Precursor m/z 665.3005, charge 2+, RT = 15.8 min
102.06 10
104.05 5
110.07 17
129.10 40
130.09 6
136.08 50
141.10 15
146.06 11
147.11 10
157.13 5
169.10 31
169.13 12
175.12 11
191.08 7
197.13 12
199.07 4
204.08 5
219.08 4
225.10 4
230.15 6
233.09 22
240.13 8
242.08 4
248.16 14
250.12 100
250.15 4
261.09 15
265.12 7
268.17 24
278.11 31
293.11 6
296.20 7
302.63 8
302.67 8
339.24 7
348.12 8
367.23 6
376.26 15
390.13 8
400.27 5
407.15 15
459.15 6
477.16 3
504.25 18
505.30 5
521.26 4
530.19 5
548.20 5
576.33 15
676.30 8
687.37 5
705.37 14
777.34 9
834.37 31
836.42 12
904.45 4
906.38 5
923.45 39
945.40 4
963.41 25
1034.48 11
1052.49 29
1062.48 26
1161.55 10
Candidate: NYESMEAEKTK - 0.99
Modifications: none
Chemical formula: C55H88N14O22S
Monoisotopic mass: 1328.5918 Da
Precursor mass error: -4.0 ppm
Bond coverage: 9 of 10
Protein match: Erlin 1 (EmuJ_000930000, A0A068Y9Z1)
Residues: 185-195
Taxon: Echinococcus multilocularis
Precursor neutral mass: 1328.586 Da
Order not shown by the fragments: N1-Y2
Identified fragments: 102.06 is E immonium, 104.05 is M immonium, 129.10 is y1-H2O, 130.09 is y1-NH3, 136.08 is Y immonium, 147.11 is y1, 219.08 is SM internal, 230.15 is y2-H2O, 248.16 is y2, 250.12 is a2, 261.09 is b2-NH3, 265.12 is YE-CO internal, 278.11 is b2, 293.11 is YE internal, 348.12 is ESM internal, 376.26 is y3, 390.13 is b3-NH3, 407.15 is b3, 477.16 is b4-NH3, 505.30 is y4, 576.33 is y5, 687.37 is y6-H2O, 705.37 is y6, 836.42 is y7, 923.45 is y8, 1034.48 is y9-H2O, 1052.49 is y9
Probable co-eluting peptide: APVVEGTGDSGGQR [z=2] - 169.10 is b2, 175.12 is y1, 268.17 is b3, 367.23 is b4, 504.25 is y5, 676.30 is y7, 777.34 is y8, 834.37 is y9, 963.41 is y10, 1062.48 is y11, 1161.55 is y12

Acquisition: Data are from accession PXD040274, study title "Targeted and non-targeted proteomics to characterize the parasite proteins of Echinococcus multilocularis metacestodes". Taxon: Echinococcus multilocularis. Conditions of this sample: material: metacestode vesicle tissue; method: nanoLC C18, Q Exactive, data-dependent label-free. The proteins had been digested by trypsin. Ions fragmented via HCD.